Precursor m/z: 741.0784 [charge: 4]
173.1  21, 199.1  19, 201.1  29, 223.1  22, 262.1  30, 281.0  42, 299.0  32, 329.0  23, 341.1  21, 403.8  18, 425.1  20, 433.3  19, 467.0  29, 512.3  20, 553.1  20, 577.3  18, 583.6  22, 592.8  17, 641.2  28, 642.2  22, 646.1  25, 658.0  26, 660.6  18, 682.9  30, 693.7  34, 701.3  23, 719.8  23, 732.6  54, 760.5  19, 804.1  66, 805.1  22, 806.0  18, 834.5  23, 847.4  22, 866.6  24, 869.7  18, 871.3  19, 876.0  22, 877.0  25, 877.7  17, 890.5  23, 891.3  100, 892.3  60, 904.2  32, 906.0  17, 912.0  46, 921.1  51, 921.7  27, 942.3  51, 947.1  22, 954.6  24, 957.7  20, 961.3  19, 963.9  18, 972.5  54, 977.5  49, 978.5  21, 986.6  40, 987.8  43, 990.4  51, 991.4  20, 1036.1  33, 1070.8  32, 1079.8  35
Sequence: SLQFHM[Oxidation]TPM[Oxidation]VHWPESMVSYESYDK [leaning] / SLQFHM[Oxidation]TPMVHWPESM[Oxidation]VSYESYDK [doubtful] / SLQFHMTPM[Oxidation]VHWPESM[Oxidation]VSYESYDK [doubtful]
Localization is not certain.
Organism: Filifactor alocis
Explained peaks under the best match:
  173.1 a2
  201.1 b2
  262.1 y2
  329.0 b3
  425.1 y3
  512.3 y4
  553.1 b9++
  641.2 y5
  891.3 y7
  892.3 y7 isotope
  912.0 b15-H2O++
  921.1 b15++ or y22+++
  977.5 b16-H2O++
  986.6 b16++
  990.4 y8
  991.4 y8 isotope
  1036.1 b17++
  1079.8 b18++

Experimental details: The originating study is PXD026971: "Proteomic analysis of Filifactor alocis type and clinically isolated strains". Material from Filifactor alocis was analysed. Protein digestion was performed with trypsin. Run on Orbitrap Fusion, fragmented with HCD. Expect fragment mass errors of up to 0.5 m/z.